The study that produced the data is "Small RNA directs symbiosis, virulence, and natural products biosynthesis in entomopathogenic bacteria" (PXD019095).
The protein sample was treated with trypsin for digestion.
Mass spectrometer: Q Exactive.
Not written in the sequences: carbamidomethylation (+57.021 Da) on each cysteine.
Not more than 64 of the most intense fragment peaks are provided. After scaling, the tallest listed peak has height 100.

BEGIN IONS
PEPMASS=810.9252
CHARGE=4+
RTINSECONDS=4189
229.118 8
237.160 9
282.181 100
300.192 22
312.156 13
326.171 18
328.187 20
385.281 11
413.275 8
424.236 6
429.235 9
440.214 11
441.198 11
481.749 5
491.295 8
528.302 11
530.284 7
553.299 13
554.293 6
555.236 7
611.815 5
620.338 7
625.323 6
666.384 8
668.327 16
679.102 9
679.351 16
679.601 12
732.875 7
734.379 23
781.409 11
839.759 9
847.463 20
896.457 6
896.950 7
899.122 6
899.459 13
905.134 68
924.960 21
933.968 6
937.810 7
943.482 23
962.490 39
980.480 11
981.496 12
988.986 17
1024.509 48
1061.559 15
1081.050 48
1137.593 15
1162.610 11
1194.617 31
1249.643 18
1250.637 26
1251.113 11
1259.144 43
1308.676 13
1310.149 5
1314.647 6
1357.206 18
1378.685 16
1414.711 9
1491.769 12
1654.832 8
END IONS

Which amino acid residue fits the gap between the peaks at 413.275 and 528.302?
Observed 115.027, residue mass 115.027, matched to aspartate (D).

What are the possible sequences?
VTVIDPVENLLAQGHYLESTVDINESTKR
Certainty: 99%

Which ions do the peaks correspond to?
y4 (491.30); y5 +E (620.34); y6 +N (734.38); y7 +I (847.46); y7^2 (424.24); y8 +D (962.49); y8^2 (481.75); y9 +V (1061.56); y10 +T (1162.61); y11 +S (1249.64); y11^2 (625.32); y12 +E (1378.69); y13 +L (1491.77); y14 +Y (1654.83); y15^2 +H (896.46); y16^2 +G (924.96); y17^2 +Q (988.99); y18^2 +A (1024.51); y19^2 +L (1081.05); y20^2 +L (1137.59); y21^2 +N (1194.62); y22^2 +E (1259.14); y22^3 (839.76); y23^2 +V (1308.68); y24^2 +P (1357.21); y24^3 (905.13); y25^2 +D (1414.71); y25^3 (943.48); b3 +VTV (300.19); b4 +I (413.28); b5 +D (528.30); y17-NH3^2 (980.48); y22-NH3^2 (1250.64); b3-H2O (282.18); a4 (385.28); internal-ID (229.12); internal-DPV (312.16); internal-IDP (326.17); internal-VID (328.19); internal-TVID (429.24); internal-PVEN (440.21); internal-DPVE (441.20); internal-PVENL (553.30); internal-PVENLL (666.38); internal-PVENL isotope (554.29); y15^2 isotope (896.95)